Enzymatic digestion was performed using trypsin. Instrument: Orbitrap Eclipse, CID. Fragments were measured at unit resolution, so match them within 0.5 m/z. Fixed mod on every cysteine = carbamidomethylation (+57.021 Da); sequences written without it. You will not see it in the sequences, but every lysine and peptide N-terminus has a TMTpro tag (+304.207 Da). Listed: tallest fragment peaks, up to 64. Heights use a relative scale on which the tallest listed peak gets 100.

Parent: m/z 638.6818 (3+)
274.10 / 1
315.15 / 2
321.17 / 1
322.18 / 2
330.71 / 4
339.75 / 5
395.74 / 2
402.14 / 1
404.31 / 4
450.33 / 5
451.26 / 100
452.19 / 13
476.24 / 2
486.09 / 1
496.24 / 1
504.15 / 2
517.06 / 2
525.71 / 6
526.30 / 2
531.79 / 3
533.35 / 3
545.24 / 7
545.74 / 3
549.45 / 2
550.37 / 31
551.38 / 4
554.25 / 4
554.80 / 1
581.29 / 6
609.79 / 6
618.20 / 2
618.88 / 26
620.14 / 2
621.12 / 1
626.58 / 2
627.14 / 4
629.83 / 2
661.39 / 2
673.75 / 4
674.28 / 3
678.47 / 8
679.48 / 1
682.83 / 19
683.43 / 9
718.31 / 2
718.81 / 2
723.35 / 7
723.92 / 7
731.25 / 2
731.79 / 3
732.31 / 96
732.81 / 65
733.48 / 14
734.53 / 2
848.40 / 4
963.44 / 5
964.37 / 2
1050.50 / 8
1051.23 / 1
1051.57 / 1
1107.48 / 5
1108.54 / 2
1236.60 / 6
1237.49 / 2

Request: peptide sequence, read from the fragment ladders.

With m/z 638.6818 and charge 3+, the precursor has a neutral mass of 1913.024 Da.

y ions read from the C-terminal end; the starting point is water plus a proton (19.018):
y1 451.26: +432.24 = K(+304.21)
y2 550.37: +99.11 = V
y3 678.47: +128.10 = Q
Last y ion to whole peptide (MH+): 1235.56 = unidentified residues

Reading from the N-terminal end, the b series starts at a proton (1.007):
b1 404.31: +403.30 = V with the terminal +304.21
b? 848.40: +444.09 = unidentified residues
b? 963.44: +115.04 = D
b? 1050.50: +87.06 = S
b? 1107.48: +56.98 = G
b? 1236.60: +129.12 = E
(MH+ - H2O) less the final b ion: 659.42 = unidentified residues

The steps fix V<gap 444.09>DSGEQVK, where a mass stands for residues that they leave open.

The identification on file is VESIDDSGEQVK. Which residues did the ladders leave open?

444.09 Da is ESID, whose residues add up to 444.186.
Its calculated mass is 1913.024 Da, and the precursor gives 1913.024.

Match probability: 99%
Labelled peaks: 339.75 is y3^2+, 404.31 is b1, 451.26 is y1, 452.19 is y1 M+1, 525.71 is b7^2+, 545.24 is b8-H2O^2+, 550.37 is y2, 551.38 is y2 M+1, 554.25 is b8^2+, 609.79 is b9-H2O^2+, 618.88 is b9^2+, 673.75 is b10-H2O^2+, 678.47 is y3, 679.48 is y3 M+1, 723.35 is b11-H2O^2+, 732.31 is b11^2+, 848.40 is b5, 963.44 is b6, 964.37 is b6 M+1, 1050.50 is b7, 1107.48 is b8, 1108.54 is b8 M+1, 1236.60 is b9, 1237.49 is b9 M+1